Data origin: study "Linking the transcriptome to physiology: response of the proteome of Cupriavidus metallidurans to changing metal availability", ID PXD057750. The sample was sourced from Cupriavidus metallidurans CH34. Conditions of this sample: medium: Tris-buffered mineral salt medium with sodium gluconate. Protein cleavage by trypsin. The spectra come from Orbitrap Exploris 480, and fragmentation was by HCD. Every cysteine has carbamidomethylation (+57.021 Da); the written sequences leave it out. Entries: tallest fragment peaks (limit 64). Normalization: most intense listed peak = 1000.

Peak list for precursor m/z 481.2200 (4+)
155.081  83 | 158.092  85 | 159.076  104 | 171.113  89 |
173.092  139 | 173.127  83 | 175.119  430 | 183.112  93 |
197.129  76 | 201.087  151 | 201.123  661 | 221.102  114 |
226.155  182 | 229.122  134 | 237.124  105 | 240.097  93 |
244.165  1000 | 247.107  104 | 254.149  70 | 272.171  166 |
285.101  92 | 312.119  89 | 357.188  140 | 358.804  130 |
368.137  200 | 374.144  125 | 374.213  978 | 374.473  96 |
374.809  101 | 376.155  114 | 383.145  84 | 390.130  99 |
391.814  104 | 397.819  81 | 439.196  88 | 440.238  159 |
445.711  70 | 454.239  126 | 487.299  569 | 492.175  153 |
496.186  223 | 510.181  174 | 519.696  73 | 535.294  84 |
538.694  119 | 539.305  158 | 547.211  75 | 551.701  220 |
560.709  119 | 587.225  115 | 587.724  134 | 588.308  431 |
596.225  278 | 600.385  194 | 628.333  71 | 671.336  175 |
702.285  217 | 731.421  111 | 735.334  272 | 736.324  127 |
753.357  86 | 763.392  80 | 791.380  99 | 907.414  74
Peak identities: 175.12 -> y1; 374.21 -> y4; 487.30 -> y5; 600.39 -> y6; 731.42 -> y7; 285.10 -> b2; 510.18 -> b9 2+; 560.71 -> b10 2+; 374.14 -> b10 3+; 596.23 -> b11 2+; 397.82 -> b11 3+; 158.09 -> y1-NH3; 357.19 -> y4-NH3; 221.10 -> b2-CH4SO; 551.70 -> b10-H2O 2+; 587.23 -> b11-H2O 2+; 587.72 -> b11-H2O 2+ isotope
Putative peptide: M[Oxidation]HACGHDGHTAMLLGAAR, probability 0.90
Mods: oxidation on M1; Molecular formula: C77H124N28O24S3; Calculated mass: 1920.8505 Da; Matched intensity: 35%; Backbone bonds with an ion: 8 of 17; From protein: Hippurate hydrolase (Benzoylglycine amidohydrolase) (Hippuricase) (hipO, Q1LIJ5); Residues the ladder does not order: M1-H2, A3-H9, G15-A17